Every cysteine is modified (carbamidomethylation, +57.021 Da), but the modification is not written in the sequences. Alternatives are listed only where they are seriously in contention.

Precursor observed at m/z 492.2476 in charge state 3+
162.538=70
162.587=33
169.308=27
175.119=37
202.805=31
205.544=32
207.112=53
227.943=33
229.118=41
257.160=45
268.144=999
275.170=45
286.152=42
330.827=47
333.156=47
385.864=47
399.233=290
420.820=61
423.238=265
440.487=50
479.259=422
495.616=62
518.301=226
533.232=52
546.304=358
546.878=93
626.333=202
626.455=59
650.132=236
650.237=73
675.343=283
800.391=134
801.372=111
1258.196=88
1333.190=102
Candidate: RELFESSFGFQK
Match probability: 0.99
Close rivals: n/a
PTMs: none | Elemental formula: C68H99N17O20 | Calculated mass: 1473.7252 Da | Precursor mass error: -2.9 ppm | Share of listed intensity explained: 39% | Bonds covered: 7 of 11 | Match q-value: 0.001 | Protein: Reticulon (LOC113049099, A0A6P6K797) | Precursor neutral mass: 1473.721 Da
Peak annotations: y2-H2O+ at 257.160; y2+ at 275.170; b2+ at 286.152; internal GFQ at 333.156; b3+ at 399.233; y4+ at 479.259; b4+ at 546.304; y5+ at 626.333; b5+ at 675.343; y7+ at 800.391

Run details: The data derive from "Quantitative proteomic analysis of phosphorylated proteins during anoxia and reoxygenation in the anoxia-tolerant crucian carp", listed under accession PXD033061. Organism: Carassius carassius. Sample conditions: material: brain; extract: phosphopeptides (TiO2 enrichment). The protease here was trypsin. Recorded on Q Exactive.